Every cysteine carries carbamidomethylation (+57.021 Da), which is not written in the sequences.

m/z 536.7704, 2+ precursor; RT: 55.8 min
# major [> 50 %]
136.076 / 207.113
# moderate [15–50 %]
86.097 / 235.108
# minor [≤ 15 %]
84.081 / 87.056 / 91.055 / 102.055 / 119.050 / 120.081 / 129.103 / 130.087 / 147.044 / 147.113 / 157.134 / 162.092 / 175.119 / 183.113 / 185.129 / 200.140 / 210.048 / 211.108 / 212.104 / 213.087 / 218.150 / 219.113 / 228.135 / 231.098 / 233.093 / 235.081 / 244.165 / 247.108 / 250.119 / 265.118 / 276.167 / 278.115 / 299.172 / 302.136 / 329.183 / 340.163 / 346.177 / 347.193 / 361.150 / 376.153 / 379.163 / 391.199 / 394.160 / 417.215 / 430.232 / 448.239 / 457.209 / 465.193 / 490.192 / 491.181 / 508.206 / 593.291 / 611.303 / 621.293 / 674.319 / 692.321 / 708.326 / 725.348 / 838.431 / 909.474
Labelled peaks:
| m/z | ion |
|---|---|
| 136.076 | imm. Y |
| 207.113 | a2 |
| 235.108 | b2 |
| 86.097 | imm. L/I |
| 218.150 | y2 |
| 725.348 | y6 |
| 838.431 | y7 |
| 448.239 | y4 |
| 611.303 | y5 |
| 147.113 | y1 |
| 909.474 | y8 |
| 228.135 | internal LN |
| 129.103 | y1-H2O |
| 329.183 | y3-H2O |
| 347.193 | y3 |
| 157.134 | internal AL-CO |
| 278.115 | internal NY |
| 250.119 | internal NY-CO |
| 200.140 | y2-H2O |
| 185.129 | internal AL |
| 302.136 | internal TEA |
| 130.087 | y1-NH3 |
| 299.172 | internal ALN |
| 361.150 | internal NYT-H2O |
| 84.081 | imm. K-NH3 |
| 231.098 | internal TE |
| 391.199 | internal LNY |
| 265.118 | internal YT |
| 379.163 | internal NYT |
| 102.055 | imm. E |
| 87.056 | imm. N |
| 247.108 | internal YT-H2O |
| 430.232 | y4-H2O |
| 376.153 | internal YTE-H2O |
| 394.160 | internal YTE |
| 508.206 | internal NYTE |
| 213.087 | internal TE-H2O |
| 593.291 | y5-H2O |
Peptide: YALNYTEAK, 99%
Mods: none; Elemental formula: C49H73N11O16; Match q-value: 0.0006; From protein: Small ribosomal subunit protein eS4 (rps-4, Q9N3X2); Residues: 53-61; Protein's organism: Caenorhabditis elegans; Observed mass: 1071.526 Da

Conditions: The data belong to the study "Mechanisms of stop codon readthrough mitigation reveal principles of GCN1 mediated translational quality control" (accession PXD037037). Species in the dataset: Caenorhabditis elegans and Homo sapiens. Peptides were produced with trypsin as the protease. Setup: Q Exactive HF, HCD.